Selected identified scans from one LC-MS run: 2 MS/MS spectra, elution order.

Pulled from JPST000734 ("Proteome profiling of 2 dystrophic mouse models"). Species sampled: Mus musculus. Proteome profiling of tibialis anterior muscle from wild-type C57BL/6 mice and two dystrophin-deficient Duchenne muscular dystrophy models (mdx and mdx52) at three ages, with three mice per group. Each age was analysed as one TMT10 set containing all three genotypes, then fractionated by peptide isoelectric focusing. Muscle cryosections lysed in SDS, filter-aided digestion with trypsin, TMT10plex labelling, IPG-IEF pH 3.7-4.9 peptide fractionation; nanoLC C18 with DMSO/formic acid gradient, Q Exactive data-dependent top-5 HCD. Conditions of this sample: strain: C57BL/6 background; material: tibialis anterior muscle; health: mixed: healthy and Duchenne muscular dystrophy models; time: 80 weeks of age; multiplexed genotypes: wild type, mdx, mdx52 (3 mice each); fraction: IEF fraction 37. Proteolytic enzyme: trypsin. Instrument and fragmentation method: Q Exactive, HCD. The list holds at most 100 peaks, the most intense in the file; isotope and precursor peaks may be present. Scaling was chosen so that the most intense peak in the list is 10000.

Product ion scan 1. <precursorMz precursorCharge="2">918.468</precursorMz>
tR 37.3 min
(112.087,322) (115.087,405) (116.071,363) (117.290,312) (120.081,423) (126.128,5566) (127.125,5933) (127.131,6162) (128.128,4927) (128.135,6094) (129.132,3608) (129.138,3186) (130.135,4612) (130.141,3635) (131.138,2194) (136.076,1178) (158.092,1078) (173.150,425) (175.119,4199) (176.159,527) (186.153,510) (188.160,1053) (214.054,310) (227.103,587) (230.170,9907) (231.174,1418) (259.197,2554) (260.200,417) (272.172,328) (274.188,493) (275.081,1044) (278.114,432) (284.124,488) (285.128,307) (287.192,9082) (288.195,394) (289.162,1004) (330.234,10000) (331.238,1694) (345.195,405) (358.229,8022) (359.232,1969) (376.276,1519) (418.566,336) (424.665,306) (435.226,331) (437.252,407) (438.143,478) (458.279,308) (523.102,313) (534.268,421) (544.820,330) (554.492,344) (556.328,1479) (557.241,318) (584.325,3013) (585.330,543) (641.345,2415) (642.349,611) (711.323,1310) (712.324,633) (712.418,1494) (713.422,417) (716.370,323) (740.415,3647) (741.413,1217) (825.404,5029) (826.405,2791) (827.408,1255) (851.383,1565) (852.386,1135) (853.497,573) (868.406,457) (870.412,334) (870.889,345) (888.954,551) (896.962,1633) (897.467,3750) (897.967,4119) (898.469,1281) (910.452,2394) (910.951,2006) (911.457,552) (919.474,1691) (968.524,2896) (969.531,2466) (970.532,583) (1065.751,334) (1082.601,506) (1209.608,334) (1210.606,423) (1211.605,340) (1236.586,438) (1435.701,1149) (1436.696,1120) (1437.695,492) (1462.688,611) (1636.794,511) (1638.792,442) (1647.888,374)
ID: (tmt)-GAPEGVIDRC(cam)N(deam)YVR [0.85]
Calculated mass: 1834.9199 Da
From protein: Sarcoplasmic/endoplasmic reticulum calcium ATPase 1 (Atp2a1, Q8R429)
Species: Mus musculus
Interpreted peaks:
- 112.087: immonium R-NH3
- 126.128: tag reporter
- 127.125: tag reporter
- 127.131: tag reporter
- 128.128: tag reporter
- 128.135: tag reporter
- 129.132: tag reporter
- 129.138: tag reporter
- 130.135: tag reporter
- 130.141: tag reporter
- 131.138: tag reporter
- 136.076: immonium Y
- 158.092: y_1-NH3+
- 175.119: y_1+
- 227.103: internal PE
- 230.170: whole tag
- 231.174: whole tag iso1
- 259.197: a_1+
- 260.200: a_1+ iso1
- 274.188: y_2+
- 284.124: internal PEG
- 287.192: b_1+
- 288.195: b_1+ iso1
- 330.234: a_2+
- 331.238: a_2+ iso1
- 358.229: b_2+
- 359.232: b_2+ iso1
- 437.252: y_3+
- 534.268: y_4-H2O+
- 556.328: a_4+
- 584.325: b_4+
- 585.330: b_4+ iso1
- 641.345: b_5+
- 642.349: b_5+ iso1
- 712.418: a_6+
- 713.422: a_6+ iso1
- 740.415: b_6+
- 741.413: b_6+ iso1
- 851.383: y_6-NH3+
- 852.386: y_6-NH3+ iso1
- 853.497: b_7+
- 868.406: y_6+
- 968.524: b_8+
- 969.531: b_8+ iso1
- 970.532: b_8+ iso2

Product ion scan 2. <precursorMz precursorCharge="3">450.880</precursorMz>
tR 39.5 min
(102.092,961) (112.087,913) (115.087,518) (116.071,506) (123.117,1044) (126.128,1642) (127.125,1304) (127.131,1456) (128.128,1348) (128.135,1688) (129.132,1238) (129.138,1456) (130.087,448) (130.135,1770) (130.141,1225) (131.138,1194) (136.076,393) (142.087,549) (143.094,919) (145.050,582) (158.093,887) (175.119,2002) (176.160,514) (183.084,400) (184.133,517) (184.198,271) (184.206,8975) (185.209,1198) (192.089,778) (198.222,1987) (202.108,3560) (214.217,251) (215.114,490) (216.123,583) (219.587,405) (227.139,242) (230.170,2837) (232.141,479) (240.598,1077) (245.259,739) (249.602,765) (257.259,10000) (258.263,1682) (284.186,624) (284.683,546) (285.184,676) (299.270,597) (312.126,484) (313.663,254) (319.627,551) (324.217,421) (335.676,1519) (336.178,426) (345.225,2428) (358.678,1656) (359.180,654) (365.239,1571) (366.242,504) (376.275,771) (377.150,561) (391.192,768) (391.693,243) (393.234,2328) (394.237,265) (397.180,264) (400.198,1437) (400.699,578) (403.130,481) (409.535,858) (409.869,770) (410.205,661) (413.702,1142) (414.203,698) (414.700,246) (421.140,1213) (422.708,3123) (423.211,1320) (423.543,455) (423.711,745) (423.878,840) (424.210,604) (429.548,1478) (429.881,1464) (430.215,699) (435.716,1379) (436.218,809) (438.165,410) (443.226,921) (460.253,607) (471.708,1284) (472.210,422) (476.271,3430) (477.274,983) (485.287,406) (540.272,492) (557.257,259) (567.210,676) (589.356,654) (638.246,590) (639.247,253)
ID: (tmt)-YM(ox)IAEDLGR plus a calcium ion in place of two protons (+37.947 Da), site not determined [0.90]
From protein: Titin (Ttn, A2ASS6)
Species: Mus musculus
Interpreted peaks:
- 112.087: immonium R-NH3
- 126.128: tag reporter
- 127.125: tag reporter
- 127.131: tag reporter
- 128.128: tag reporter
- 128.135: tag reporter
- 129.132: tag reporter
- 129.138: tag reporter
- 130.135: tag reporter
- 130.141: tag reporter
- 131.138: tag reporter
- 136.076: immonium Y
- 158.093: y_1-NH3+
- 175.119: y_1+
- 215.114: y_2-NH3+
- 230.170: whole tag
- 232.141: y_2+
- 240.598: y_4-H2O++
- 249.602: y_4++
- 345.225: y_3+
- 365.239: a_1+
- 366.242: a_1+ iso1
- 393.234: b_1+
- 394.237: b_1+ iso1
- 397.180: y_7-H2O++
- 429.548: parent-CH4SO+++
- 429.881: parent-CH4SO+++ iso1
- 430.215: parent-CH4SO+++ iso2
- 476.271: b_2-CH4SO+
- 477.274: b_2-CH4SO+ iso1
- 540.272: b_2+
- 589.356: b_3-CH4SO+